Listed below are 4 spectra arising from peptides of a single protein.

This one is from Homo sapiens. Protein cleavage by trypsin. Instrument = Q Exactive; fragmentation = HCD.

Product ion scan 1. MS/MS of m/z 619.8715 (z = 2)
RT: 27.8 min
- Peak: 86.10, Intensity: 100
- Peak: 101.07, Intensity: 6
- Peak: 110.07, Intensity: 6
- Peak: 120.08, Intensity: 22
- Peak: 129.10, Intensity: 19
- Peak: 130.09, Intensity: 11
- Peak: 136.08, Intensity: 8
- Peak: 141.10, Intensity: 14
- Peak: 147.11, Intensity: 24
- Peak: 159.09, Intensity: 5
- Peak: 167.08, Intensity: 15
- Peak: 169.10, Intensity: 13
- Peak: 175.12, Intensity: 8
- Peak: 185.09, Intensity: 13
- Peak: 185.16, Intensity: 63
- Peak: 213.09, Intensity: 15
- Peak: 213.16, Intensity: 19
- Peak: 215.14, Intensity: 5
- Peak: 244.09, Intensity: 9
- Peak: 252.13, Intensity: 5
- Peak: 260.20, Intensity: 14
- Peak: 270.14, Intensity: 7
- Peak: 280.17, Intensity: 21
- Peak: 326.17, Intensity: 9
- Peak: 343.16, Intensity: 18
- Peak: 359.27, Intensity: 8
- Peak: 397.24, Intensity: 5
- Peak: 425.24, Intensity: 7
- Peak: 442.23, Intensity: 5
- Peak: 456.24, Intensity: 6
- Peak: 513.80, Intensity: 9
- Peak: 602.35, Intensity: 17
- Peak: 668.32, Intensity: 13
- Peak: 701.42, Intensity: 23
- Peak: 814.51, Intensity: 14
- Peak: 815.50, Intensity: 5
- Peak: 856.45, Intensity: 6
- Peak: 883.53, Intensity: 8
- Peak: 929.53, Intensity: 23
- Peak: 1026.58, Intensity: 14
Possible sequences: {"VLPS[+27.9949]IVNEVLK": "90%"}
Peak labels: {"86.10": "imm(L/I)", "129.10": "y1-H2O", "130.09": "y1-NH3", "147.11": "y1", "185.09": "internal-PS[+27.9949]-CO", "185.16": "a2", "213.09": "internal-PS[+27.9949]", "213.16": "b2", "244.09": "internal-NE", "260.20": "y2", "326.17": "internal-LPS[+27.9949]", "343.16": "internal-VNE", "359.27": "y3", "397.24": "a4", "425.24": "b4", "442.23": "internal-S[+27.9949]IVN", "456.24": "internal-IVNE", "513.80": "y9++", "602.35": "y5", "668.32": "internal-PS[+27.9949]IVNE", "701.42": "y6", "814.51": "y7", "929.53": "y8", "1026.58": "y9"}

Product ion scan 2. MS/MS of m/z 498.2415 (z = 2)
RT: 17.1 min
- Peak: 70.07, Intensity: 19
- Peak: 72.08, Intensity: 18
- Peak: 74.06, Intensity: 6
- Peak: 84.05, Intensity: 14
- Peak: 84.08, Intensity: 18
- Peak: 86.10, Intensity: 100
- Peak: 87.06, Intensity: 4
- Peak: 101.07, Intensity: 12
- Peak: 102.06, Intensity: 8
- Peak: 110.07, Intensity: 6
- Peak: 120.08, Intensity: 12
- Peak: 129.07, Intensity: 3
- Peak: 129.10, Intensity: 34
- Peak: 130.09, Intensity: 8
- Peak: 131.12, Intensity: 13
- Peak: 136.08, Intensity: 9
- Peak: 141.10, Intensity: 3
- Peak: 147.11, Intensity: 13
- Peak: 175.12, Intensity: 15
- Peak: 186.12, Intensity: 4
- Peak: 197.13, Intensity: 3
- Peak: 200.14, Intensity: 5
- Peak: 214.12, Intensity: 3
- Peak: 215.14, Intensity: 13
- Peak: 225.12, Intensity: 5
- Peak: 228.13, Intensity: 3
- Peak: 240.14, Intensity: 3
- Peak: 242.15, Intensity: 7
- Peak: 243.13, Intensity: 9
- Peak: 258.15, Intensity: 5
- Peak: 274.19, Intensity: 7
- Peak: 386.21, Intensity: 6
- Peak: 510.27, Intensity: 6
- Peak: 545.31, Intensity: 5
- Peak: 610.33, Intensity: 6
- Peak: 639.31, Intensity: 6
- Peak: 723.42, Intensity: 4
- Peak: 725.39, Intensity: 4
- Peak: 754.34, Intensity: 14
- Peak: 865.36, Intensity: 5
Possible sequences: {"LQDESFTR": "98%"}
Peak labels: {"74.06": "imm(T)", "84.05": "imm(E-H2O)", "86.10": "imm(L/I)", "101.07": "imm(Q)", "102.06": "imm(E)", "120.08": "imm(F)", "175.12": "y1", "225.12": "b2-NH3", "242.15": "b2", "510.27": "y4", "639.31": "y5", "754.34": "y6", "865.36": "y7-NH3"}

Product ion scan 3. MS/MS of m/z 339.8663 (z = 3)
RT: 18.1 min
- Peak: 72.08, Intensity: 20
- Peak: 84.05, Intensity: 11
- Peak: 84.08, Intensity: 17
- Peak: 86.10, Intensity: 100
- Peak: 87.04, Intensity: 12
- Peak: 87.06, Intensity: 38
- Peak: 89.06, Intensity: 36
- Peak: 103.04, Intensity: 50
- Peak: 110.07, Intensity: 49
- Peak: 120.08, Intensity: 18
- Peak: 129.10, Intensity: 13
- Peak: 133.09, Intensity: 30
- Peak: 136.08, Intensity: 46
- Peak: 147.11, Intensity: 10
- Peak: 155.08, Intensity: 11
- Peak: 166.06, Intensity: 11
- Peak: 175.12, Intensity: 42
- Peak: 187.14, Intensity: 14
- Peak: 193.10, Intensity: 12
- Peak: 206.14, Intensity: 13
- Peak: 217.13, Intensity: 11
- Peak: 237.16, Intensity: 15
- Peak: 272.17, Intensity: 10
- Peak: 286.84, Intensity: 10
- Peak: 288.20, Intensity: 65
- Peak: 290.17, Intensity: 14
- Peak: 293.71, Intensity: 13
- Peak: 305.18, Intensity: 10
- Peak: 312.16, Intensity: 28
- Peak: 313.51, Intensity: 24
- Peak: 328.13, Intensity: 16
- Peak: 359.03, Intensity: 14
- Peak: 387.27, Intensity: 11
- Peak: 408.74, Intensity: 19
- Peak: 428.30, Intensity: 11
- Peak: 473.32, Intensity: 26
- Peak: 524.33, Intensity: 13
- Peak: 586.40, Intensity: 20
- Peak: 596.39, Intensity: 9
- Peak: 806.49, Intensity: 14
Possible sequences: {"NPGYIK[+57.0215]LR": "90%"}
Peak labels: {"86.10": "imm(L/I)", "87.06": "a1", "136.08": "imm(Y)", "155.08": "internal-PG", "175.12": "y1", "237.16": "y3++", "288.20": "y2", "293.71": "y4++", "473.32": "y3", "586.40": "y4", "806.49": "y6"}

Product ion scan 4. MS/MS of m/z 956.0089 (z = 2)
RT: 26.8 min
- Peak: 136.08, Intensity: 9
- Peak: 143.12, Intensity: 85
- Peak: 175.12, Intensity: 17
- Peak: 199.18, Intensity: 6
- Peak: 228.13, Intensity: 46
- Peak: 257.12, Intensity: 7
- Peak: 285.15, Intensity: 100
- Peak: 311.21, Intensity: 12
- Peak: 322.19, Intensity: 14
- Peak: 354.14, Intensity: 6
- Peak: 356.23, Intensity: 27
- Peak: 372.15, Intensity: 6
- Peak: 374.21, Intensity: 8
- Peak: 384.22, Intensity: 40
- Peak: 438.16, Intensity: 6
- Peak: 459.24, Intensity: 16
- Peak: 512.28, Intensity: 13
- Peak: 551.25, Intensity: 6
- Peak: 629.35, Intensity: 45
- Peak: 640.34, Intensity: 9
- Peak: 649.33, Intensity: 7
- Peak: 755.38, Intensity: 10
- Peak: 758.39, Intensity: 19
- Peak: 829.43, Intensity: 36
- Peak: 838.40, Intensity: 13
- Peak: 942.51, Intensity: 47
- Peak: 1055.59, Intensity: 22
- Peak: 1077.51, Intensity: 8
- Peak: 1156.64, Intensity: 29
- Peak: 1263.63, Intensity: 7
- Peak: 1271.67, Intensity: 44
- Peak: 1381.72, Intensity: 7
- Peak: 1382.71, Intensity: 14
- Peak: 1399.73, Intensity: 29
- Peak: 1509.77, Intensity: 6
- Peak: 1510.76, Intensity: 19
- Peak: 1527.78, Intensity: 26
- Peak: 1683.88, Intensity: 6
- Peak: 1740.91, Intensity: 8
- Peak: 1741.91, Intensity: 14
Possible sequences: {"[+57.0215]-IGGVQQDTILAEGLHFR": "90%"}
Peak labels: {"143.12": "a1", "175.12": "y1", "228.13": "b2", "257.12": "internal-QQ", "285.15": "b3", "322.19": "y2", "356.23": "a4", "372.15": "internal-QQD", "384.22": "b4", "459.24": "y3", "512.28": "b5", "629.35": "y5", "640.34": "b6", "755.38": "b7", "758.39": "y6", "829.43": "y7", "838.40": "b8-H2O", "942.51": "y8", "1055.59": "y9", "1156.64": "y10", "1271.67": "y11", "1381.72": "y12-H2O", "1382.71": "y12-NH3", "1399.73": "y12", "1509.77": "y13-H2O", "1510.76": "y13-NH3", "1527.78": "y13", "1683.88": "y15", "1740.91": "y16", "1741.91": "y16 isotope"}

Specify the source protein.
Prohibitin-2 (PHB2, Q99623).

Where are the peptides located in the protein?
IGGVQQDTILAEGLHFR (55-71), VLPSIVNEVLK (132-142), NPGYIKLR (245-252), LQDESFTR (282-289).

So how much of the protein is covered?
Of the 299 residues in the protein, the peptides cover 44, or 15%.